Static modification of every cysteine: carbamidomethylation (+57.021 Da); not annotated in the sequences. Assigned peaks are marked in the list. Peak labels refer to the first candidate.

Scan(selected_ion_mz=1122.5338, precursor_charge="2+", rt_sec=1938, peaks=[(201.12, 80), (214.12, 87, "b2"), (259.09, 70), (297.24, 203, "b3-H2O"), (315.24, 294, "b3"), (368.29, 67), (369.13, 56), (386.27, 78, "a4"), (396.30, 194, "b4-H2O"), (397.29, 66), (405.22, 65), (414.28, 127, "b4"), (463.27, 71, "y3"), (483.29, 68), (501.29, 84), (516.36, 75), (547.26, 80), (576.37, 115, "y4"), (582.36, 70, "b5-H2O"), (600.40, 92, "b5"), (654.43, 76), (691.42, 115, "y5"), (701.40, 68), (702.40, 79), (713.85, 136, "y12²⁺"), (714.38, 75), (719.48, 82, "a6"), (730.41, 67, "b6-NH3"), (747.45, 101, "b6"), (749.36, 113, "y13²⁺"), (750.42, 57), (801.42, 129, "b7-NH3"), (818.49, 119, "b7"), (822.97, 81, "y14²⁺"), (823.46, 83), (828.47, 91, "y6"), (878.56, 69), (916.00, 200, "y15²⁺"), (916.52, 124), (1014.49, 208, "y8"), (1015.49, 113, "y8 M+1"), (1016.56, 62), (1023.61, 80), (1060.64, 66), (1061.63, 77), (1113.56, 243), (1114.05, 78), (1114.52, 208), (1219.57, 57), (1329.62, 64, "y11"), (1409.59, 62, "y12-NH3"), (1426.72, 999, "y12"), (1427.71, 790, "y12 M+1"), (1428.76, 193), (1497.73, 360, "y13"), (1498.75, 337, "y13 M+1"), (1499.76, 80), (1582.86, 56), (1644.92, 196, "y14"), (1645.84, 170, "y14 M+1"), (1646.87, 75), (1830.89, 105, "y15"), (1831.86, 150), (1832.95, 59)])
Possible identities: {"VNTVWFAPTDVGEHDIQCR": "secure, 99%"}
Modified residues: only the fixed ones | Formula: C98H146N28O31S | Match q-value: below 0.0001 | Source protein: Cytochrome c oxidase subunit II (Nmar_0183, A9A1V8) | Location: 104-122 | Species: Nitrosopumilus maritimus | Order taken from the database: V1-N2, T9-V11, G12-E13, Q17-R19

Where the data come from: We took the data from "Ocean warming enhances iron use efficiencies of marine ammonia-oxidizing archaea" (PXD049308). Sample: Nitrosopumilus maritimus SCM1. Sample conditions: strain: SCM1; material: whole cells; medium: trace metal clean medium with 1 mM ammonia. The proteins were cleaved with trypsin. The instrument used was Orbitrap Fusion. Fragment m/z values are accurate only to about 0.5.